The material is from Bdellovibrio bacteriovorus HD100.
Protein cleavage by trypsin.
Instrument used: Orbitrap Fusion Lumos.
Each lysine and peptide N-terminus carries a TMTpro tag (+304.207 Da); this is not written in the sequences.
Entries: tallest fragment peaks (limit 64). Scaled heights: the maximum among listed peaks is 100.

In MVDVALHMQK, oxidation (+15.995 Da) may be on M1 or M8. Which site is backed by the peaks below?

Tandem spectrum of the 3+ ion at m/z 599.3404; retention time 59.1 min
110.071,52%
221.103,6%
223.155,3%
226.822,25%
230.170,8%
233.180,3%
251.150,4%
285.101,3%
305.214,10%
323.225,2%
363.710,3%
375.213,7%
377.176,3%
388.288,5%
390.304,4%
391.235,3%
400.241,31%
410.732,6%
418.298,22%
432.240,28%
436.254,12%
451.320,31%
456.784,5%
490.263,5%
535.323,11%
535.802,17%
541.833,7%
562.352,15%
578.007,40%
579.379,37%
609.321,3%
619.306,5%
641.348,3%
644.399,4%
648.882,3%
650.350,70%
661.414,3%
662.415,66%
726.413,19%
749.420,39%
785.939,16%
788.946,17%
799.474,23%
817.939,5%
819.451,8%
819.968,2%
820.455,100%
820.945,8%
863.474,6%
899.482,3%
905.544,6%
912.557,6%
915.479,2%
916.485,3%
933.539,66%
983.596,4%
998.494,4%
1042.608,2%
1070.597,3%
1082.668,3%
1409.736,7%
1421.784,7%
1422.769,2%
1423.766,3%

The fragment evidence, b3 at 650.350, b5 at 820.455 and b6 at 933.539, agrees with M8 but not with M1. The site is M8, that is, MVDVALHM[+15.9949]QK.

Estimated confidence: 99%
Fragment assignments:
mz,ion
110.071,Imm-H
223.155,internal-LH-28
251.150,internal-LH
285.101,internal-HM[+15.9949]
305.214,intact tag
363.710,y3^2
400.241,y4-64^2
432.240,y4^2
436.254,b1
451.320,y1
535.323,b2
535.802,b7^2
562.352,y2-17
578.007,parent-64^3
579.379,y2
609.321,b8^2
650.350,b3
662.415,y3-64
726.413,y3
749.420,b4
799.474,y4-64
820.455,b5
863.474,y4
905.544,a6
912.557,y5-64
933.539,b6
983.596,y6-64
1042.608,a7
1070.597,b7
1082.668,y7-64